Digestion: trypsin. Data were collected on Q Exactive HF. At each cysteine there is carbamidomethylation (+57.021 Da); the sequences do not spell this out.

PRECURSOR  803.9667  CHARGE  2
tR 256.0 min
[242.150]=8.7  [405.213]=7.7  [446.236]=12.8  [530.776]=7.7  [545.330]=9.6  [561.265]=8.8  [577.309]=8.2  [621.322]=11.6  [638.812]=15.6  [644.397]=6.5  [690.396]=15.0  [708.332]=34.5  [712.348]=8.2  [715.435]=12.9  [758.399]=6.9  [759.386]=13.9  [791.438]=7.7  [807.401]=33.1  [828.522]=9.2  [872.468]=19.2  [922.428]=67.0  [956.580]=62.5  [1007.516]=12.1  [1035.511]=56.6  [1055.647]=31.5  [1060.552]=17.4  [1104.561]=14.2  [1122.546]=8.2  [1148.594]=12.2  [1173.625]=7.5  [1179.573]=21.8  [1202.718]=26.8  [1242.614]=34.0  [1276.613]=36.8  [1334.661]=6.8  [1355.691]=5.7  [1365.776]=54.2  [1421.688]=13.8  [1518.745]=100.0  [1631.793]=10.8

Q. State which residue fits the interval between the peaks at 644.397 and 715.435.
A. The observed gap, 71.038, agrees with the residue mass of alanine (A), 71.037.

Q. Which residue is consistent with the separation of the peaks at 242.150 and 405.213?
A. The peaks are 163.063 apart, matching tyrosine (Y) with residue mass 163.063.

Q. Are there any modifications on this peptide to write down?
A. No, nothing to report.

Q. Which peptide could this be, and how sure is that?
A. LQYFVGAIAVGELVK
Est. probability: 99%

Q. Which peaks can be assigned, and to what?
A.
545.330: y5
644.397: y6 +V
715.435: y7 +A
828.522: y8 +I
956.580: y10 +GA
1055.647: y11 +V
1202.718: y12 +F
1365.776: y13 +Y
242.150: b2 +LQ
405.213: b3 +Y